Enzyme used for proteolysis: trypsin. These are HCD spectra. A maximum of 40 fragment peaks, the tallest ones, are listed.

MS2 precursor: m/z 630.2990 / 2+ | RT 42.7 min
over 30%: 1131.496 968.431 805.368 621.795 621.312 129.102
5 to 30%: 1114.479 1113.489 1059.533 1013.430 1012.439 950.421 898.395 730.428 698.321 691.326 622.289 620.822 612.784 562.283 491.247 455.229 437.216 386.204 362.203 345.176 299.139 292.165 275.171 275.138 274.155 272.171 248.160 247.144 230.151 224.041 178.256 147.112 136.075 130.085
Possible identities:
* KYYNEAENTK - 99%
Modifications: none
Calculated monoisotopic mass: 1258.5830 Da
Intensity explained: 67%
Backbone bonds with an ion: 9 of 9
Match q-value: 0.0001
Identified fragments:
m/z 147.11: y1
m/z 248.16: y2
m/z 362.20: y3
m/z 491.25: y4
m/z 562.28: y5
m/z 691.33: y6
m/z 805.37: y7
m/z 968.43: y8
m/z 1131.50: y9
m/z 292.17: b2
m/z 455.23: b3
m/z 898.40: b7
m/z 1012.44: b8
m/z 1113.49: b9
m/z 129.10: y1-H2O
m/z 130.09: y1-NH3
m/z 230.15: y2-H2O
m/z 345.18: y3-NH3
m/z 950.42: y8-H2O
m/z 274.16: b2-H2O
m/z 275.14: b2-NH3
m/z 437.22: b3-H2O
m/z 136.08: Y immonium